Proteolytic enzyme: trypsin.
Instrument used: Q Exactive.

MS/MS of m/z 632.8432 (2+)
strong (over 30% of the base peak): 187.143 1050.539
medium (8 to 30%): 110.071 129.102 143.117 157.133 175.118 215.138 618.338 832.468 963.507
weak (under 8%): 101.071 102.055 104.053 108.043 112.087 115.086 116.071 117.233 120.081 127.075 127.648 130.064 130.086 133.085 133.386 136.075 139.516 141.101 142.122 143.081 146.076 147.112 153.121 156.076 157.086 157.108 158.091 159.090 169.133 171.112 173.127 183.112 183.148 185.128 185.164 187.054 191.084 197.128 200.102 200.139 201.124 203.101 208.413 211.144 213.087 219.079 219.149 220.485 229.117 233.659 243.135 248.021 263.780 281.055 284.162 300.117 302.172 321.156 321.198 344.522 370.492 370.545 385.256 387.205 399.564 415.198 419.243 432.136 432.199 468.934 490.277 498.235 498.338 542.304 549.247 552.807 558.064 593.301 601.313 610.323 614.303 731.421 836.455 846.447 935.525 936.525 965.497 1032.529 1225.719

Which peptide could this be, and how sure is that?
TLSMTIQAMLR - very strong

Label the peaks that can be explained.
Q immonium	101.071
M immonium	104.053
R-NH3 immonium	112.087
y1-H2O	157.108
y1-NH3	158.091
int(LS-CO)	173.127
y1	175.118
int(LS-H2O)	183.112
a2	187.143
int(SM-CO)	191.084
b2-H2O	197.128
int(QA)	200.102
int(LS)	201.124
b2	215.138
int(SM)	219.079
b3-H2O	284.162
b3	302.172
b4-H2O	415.198
y3	419.243
y4	490.277
y5-NH3	601.313
y5	618.338
y6	731.421
y7	832.468
y8	963.507
y9-H2O	1032.529
y9	1050.539

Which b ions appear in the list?
b2 and b3.

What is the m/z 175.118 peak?
The annotation at m/z 175.118 is y1, which stands for the last residue (R), charge 1+.

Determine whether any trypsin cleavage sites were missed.
The peptide contains none.

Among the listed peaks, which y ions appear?
y1, y3, y4, y5, y6, y7, y8 and y9.